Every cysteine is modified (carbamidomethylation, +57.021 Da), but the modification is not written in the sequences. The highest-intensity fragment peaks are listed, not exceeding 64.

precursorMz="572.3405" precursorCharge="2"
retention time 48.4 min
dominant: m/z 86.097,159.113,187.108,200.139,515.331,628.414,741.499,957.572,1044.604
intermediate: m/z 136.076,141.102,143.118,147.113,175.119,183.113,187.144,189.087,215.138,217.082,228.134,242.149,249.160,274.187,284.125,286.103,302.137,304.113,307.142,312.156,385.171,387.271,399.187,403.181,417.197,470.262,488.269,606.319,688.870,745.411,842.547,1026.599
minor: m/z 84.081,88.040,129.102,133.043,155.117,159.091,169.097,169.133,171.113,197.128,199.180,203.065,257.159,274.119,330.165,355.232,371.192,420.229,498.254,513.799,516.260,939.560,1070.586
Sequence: VSDTILQIVR
Probability: 0.99
Modified residues: none
Formula: C50H90N14O16
Precursor error: +0.5 ppm
Matched intensity: 77%
Bonds covered: 9 of 9
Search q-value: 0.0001
Peak labels: 86.097 [L/I immonium] | 88.040 [D immonium] | 159.113 [a2] | 169.097 [b2-H2O] | 175.119 [y1] | 187.108 [b2] | 187.144 [int. TI-CO] | 189.087 [int. DT-CO] | 197.128 [int. TI-H2O] | 203.065 [int. SD] | 215.138 [int. TI] | 217.082 [int. DT] | 242.149 [int. LQ] | 257.159 [y2-NH3] | 274.187 [y2] | 284.125 [b3-H2O] | 286.103 [int. SDT-H2O] | 302.137 [b3] | 304.113 [int. SDT] | 312.156 [int. DTI-H2O] | 330.165 [int. DTI] | 355.232 [int. ILQ] | 385.171 [b4-H2O] | 387.271 [y3] | 403.181 [b4] | 417.197 [int. SDTI] | 498.254 [b5-H2O] | 513.799 [y9-H2O^2] | 515.331 [y4] | 628.414 [y5] | 741.499 [y6] | 842.547 [y7] | 939.560 [y8-H2O] | 957.572 [y8] | 1026.599 [y9-H2O] | 1044.604 [y9]

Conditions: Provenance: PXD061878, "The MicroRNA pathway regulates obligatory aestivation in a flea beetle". The material is from Psylliodes chrysocephalus. Sample details: material: whole body, adult females (pool of 4). Protease for the digest: trypsin. Setup: Q Exactive, HCD.